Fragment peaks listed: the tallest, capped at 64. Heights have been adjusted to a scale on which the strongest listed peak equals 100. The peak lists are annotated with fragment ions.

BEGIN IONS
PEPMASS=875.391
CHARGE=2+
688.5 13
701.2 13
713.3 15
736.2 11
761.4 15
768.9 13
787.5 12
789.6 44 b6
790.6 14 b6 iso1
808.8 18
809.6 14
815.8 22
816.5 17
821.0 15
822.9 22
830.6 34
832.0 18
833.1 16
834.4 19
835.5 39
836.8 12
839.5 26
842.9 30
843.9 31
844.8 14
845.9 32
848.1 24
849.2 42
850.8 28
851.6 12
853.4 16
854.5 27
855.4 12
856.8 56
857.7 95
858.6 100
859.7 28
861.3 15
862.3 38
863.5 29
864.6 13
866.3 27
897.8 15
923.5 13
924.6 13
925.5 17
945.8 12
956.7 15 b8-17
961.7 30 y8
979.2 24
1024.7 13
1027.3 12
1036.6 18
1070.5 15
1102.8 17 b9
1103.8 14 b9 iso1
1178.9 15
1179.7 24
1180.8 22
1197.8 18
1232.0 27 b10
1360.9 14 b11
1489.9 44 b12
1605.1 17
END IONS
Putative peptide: RGPEYWPSEEEENK, probability 90%
Calculated monoisotopic mass: 1748.7642 Da; Share of listed intensity explained: 15%; Cleavages seen: 5 of 13; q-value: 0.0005; Observed mass: 1748.767 Da; Order not shown by the fragments: R1-W6, P7-E9, N13-K14

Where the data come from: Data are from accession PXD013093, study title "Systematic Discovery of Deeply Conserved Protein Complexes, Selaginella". The sample was obtained from Selaginella moellendorffii. Recorded for this sample: run type: fraction series; material: green tissue; extract: native protein extract, size exclusion chromatography; fraction: SEC fraction 23. Proteolysis was carried out with trypsin. Data acquired on Orbitrap Fusion Lumos. MS2 resolution: low (0.5 m/z tolerance).